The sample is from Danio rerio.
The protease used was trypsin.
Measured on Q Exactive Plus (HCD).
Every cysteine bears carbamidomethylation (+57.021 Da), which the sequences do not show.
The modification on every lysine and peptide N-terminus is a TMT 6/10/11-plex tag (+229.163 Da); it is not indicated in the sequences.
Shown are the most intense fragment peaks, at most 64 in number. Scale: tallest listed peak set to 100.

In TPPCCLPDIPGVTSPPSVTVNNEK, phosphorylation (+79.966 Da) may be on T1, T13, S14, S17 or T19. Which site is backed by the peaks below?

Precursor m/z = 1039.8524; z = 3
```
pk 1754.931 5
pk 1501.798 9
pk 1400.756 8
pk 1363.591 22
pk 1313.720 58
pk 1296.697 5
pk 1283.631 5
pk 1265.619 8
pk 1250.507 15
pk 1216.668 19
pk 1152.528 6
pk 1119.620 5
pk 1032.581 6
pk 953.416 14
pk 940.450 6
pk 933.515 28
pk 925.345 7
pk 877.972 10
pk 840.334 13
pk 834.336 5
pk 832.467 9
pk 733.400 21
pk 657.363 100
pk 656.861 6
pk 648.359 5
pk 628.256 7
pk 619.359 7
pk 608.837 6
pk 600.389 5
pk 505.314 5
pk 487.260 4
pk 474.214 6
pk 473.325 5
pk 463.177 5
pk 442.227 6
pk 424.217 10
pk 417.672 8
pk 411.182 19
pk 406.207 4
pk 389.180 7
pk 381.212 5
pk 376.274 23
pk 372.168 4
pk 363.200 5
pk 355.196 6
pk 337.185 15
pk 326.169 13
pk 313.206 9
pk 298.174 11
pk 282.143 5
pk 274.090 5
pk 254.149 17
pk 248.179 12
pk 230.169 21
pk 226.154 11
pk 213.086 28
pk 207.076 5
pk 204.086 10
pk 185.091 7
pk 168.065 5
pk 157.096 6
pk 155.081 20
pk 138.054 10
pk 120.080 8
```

Placement on T1 fits b1 at 411.182, b8 at 1250.507 and b9 at 1363.591; placement on T13 does not. Modification at T1 explains b1 at 411.182, b8 at 1250.507 and b9 at 1363.591; modification at S14 does not. y10^2 at 657.363, y10 at 1313.720 and b9 at 1363.591 can be matched with the modification on T1, but not with it on S17. The peptide is T[Phospho]PPCCLPDIPGVTSPPSVTVNNEK; the site is T1.

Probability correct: 99%
Peak assignments:
| m/z | ion |
|---|---|
| 657.363 | y10^2 |
| 1313.720 | y10 |
| 213.086 | PD internal |
| 933.515 | y6 |
| 376.274 | y1 |
| 1363.591 | b9 |
| 733.400 | y4 |
| 230.169 | whole tag |
| 155.081 | PG internal |
| 411.182 | b1 |
| 1216.668 | y9 |
| 254.149 | PGV internal |
| 1250.507 | b8 |
| 326.169 | LPD internal |
| 877.972 | y15^2 |
| 1501.798 | y12 |
| 832.467 | y5 |
| 1265.619 | b9-H3PO4 |
| 1400.756 | y11 |
| 925.345 | b5 |
| 628.256 | PPCCL internal |
| 185.091 | SP internal |
| 619.359 | y3 |
| 608.837 | y9^2 |
| 442.227 | PGVTS internal |
| 1032.581 | y7 |
| 1152.528 | b8-H3PO4 |
| 940.450 | b6-H3PO4 |
| 157.096 | GV internal |
| 355.196 | PGVT internal |
| 1119.620 | y8 |
| 505.314 | y2 |
| 381.212 | PPSV internal |
| 1754.931 | y15 |
| 648.359 | y10-H2O^2 |
| 282.143 | SPP internal |
| 1296.697 | y10-NH3 |